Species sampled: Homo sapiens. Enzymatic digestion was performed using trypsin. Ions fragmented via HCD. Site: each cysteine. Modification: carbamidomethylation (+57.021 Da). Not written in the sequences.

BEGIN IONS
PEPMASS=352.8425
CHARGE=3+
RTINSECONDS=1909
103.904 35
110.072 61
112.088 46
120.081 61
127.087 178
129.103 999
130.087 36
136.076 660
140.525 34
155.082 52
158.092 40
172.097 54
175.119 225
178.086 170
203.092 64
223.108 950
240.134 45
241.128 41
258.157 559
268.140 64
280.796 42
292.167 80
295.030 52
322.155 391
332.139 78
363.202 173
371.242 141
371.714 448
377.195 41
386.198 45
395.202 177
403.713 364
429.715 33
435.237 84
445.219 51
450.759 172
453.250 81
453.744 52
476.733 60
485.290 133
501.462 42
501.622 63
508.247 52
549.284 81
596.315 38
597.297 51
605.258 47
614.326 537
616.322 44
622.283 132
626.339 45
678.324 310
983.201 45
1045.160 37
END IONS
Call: SYKENIM[Oxidation]R
Probability correct: 0.99
Intensity explained: 62%
Bond coverage: 6 of 7
Order taken from the database: S1-Y2
Peak annotations:
* 112.088 = imm. R-NH3
* 136.076 = imm. Y
* 158.092 = y_1-NH3+
* 175.119 = y_1+
* 223.108 = a_2+
* 258.157 = y_2-CH4SO+
* 292.167 = YK internal
* 322.155 = y_2+
* 371.242 = y_3-CH4SO+
* 371.714 = y_6-CH4SO++
* 395.202 = y_6-NH3++
* 403.713 = y_6++
* 435.237 = y_3+
* 476.733 = y_7-NH3++
* 549.284 = y_4+
* 605.258 = b_5-NH3+
* 614.326 = y_5-CH4SO+
* 622.283 = b_5+
* 678.324 = y_5+